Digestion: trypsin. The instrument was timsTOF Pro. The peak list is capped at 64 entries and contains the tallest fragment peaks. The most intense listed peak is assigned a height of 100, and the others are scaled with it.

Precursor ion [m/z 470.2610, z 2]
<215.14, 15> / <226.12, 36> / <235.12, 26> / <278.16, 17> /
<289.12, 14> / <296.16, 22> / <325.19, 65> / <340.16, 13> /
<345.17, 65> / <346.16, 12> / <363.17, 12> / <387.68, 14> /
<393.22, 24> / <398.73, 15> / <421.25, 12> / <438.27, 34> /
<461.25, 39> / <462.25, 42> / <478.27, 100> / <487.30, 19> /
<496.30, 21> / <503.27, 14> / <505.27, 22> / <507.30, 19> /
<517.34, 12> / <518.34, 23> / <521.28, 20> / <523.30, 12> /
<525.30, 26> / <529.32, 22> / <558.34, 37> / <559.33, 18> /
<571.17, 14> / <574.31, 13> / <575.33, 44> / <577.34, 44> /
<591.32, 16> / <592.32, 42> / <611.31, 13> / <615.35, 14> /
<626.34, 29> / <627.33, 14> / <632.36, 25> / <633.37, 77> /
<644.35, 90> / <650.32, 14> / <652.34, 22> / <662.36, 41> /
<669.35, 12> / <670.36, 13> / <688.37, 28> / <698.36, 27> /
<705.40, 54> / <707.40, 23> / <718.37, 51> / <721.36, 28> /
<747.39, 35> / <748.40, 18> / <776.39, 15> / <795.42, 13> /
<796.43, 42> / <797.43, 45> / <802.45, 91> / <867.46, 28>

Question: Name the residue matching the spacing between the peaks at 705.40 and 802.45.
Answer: The distance between the peaks is 97.05, which fits the residue mass of proline (P), 97.05.

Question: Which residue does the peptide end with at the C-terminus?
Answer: Lysine, written K.

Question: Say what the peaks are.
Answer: 278.16 -> y(2), 478.27 -> y(4), 577.34 -> y(5), 705.40 -> y(6), 802.45 -> y(7), 235.12 -> b(2), 363.17 -> b(3), 462.25 -> b(4), 575.33 -> b(5), 662.36 -> b(6), 559.33 -> y(5)-H2O, 688.37 -> y(6)-NH3, 345.17 -> b(3)-H2O, 644.35 -> b(6)-H2O, 776.39 -> b(7)-NH3, 461.25 -> parent-H2O++, 325.19 -> internal PQV, 438.27 -> internal PQVL

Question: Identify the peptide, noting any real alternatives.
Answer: HPQVLSMK
How sure: 99%